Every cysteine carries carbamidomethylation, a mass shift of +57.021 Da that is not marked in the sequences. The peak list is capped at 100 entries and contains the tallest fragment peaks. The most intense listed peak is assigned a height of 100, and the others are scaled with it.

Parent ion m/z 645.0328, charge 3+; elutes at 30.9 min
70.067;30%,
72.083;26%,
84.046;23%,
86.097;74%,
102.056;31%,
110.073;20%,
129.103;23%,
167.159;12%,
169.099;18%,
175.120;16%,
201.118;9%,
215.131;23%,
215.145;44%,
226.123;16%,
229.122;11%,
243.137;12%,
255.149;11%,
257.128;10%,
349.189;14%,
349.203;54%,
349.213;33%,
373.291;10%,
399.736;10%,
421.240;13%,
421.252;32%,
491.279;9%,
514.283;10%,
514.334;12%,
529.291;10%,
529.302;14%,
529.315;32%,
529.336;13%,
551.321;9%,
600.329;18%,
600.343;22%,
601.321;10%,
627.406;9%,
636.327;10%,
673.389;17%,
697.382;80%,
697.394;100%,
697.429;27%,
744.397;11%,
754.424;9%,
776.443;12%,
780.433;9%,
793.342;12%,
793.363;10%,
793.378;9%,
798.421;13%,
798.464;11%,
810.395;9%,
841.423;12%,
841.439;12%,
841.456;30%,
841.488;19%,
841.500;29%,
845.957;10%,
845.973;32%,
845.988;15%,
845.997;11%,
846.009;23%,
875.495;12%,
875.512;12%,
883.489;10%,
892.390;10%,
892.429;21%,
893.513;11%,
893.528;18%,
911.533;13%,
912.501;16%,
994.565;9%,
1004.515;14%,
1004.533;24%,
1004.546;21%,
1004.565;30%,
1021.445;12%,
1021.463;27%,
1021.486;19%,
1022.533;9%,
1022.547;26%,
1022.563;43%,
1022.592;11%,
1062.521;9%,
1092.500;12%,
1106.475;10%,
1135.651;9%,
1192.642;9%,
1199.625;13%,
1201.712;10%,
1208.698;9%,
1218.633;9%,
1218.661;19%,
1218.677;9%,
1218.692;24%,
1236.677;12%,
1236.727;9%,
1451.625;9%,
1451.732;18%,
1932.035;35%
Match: EIGIRPQVELTPAGSLPR
P(correct): 0.90
Lower-ranked matches: none
Modifications: none
Molecular formula: C85H145N25O26
Intensity explained: 34%
Source protein: Coenzyme F390 synthase-like protein (Q8GMG7)
Protein positions: 401-418
Neutral mass: 1932.077 Da
Fragment ions: 70.067 [immonium P] | 72.083 [immonium V] | 84.046 [immonium E-H2O] | 86.097 [immonium L/I] | 102.056 [a1+] | 175.120 [y1+] | 243.137 [b2+] | 255.149 [y2-NH3+] | 349.203 [y7++] | 529.315 [y5+] | 551.321 [b5-H2O+] | 600.343 [y6+] | 697.394 [y7+] | 776.443 [b7-H2O+] | 780.433 [y8-H2O+] | 845.988 [y16++] | 875.512 [b8-H2O+] | 893.513 [b8+] | 911.533 [y9+] | 994.565 [a9+] | 1004.546 [b9-H2O+] | 1022.563 [b9+] | 1135.651 [b10+] | 1208.698 [a11+] | 1218.677 [b11-H2O+] | 1236.677 [b11+]
Further peaks fit a co-eluting peptide: KMFEEAGVEAPANLADLK, 3+, precursor 645.00. Ions: 673.389 [y6+] | 892.429 [b8+] | 1021.463 [b9+] | 1092.500 [b10+]

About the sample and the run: In terms of species, the sample is from Streptomyces globisporus. The enzyme used for digestion was trypsin. MS/MS acquired on TripleTOF 5600.